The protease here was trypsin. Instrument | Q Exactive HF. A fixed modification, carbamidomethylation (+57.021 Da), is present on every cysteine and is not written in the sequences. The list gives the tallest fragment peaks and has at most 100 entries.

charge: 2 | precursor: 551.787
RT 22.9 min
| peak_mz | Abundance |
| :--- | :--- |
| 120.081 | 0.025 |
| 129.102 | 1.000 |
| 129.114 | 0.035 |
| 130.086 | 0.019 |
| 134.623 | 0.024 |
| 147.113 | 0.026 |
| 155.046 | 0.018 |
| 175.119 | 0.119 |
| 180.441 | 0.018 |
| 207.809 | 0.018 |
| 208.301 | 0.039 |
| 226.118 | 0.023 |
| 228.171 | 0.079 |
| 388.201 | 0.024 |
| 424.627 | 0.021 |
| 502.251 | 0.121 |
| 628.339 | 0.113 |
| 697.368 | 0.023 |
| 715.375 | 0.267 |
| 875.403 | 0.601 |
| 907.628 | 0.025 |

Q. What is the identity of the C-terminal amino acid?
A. Arginine (R).

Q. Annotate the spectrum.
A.
y1: 175.119
y6: 628.339
y7: 715.375
y8: 875.403
y9^2: 502.251
b2: 228.171
b3: 388.201
y7-18: 697.368
immonium R: 129.114

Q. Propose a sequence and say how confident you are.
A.
  VKCSGPGLER (99%)

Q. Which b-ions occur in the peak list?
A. b2 and b3.